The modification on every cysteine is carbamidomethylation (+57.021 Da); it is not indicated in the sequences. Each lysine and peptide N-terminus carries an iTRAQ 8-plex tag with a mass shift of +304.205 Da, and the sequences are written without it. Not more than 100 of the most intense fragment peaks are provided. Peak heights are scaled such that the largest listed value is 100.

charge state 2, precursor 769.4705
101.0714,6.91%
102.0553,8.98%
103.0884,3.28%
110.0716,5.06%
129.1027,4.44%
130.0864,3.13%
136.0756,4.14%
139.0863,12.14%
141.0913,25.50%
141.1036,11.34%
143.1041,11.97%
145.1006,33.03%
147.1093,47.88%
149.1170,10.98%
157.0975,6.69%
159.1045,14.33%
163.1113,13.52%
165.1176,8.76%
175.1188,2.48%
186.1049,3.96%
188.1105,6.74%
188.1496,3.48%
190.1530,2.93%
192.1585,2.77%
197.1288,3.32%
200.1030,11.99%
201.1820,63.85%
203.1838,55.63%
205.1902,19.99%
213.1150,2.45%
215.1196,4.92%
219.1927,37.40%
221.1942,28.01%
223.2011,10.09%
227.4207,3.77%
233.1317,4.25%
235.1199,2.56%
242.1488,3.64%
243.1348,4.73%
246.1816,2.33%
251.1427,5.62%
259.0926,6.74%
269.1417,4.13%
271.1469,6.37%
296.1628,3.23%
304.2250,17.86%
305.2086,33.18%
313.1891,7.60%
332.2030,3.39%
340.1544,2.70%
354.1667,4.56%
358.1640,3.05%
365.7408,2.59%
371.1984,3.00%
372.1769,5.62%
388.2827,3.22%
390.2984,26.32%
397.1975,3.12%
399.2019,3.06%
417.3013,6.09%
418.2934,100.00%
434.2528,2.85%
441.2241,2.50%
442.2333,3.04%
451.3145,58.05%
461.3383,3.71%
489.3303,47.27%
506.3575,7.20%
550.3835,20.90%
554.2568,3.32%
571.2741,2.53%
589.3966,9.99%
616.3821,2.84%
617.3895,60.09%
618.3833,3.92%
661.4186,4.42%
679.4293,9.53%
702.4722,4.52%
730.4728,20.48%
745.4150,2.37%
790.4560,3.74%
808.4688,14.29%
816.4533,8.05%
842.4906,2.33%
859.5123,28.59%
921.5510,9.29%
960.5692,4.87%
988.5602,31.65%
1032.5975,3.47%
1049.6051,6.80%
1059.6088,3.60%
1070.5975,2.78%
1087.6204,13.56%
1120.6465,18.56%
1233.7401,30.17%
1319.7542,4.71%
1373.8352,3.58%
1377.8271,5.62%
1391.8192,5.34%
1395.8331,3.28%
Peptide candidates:
1. IAQLEEVK (secure)
Mods: only the fixed ones; Error: -4.7 ppm; Cleavages seen: 7 of 7; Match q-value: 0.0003; Neutral mass: 1536.926 Da; Residues whose order the peaks leave open: none
Fragment matches:
immonium Q	101.07
immonium E	102.06
int. AQ	200.10
int. QL	242.15
int. LE	243.13
int. EE	259.09
cleaved tag	305.21
int. LEE-H2O	354.17
int. LEE	372.18
a1	390.30
b1	418.29
y1	451.31
a2	461.34
b2	489.33
y2	550.38
a3	589.40
b3	617.39
y3-H2O	661.42
y3	679.43
b4	730.47
y4-H2O	790.46
y4	808.47
b5-NH3	842.49
b5	859.51
y5	921.55
b6	988.56
y6	1049.61
b7-NH3	1070.60
b7	1087.62
y7	1120.65

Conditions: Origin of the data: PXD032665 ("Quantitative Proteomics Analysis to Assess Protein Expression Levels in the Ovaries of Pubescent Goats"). Material from Capra hircus was analysed. The sample: strain: Anhui white goat; material: ovary; itraq mix: prepubertal and pubertal ovaries. Digestion enzyme: trypsin. Acquired on Q Exactive HF.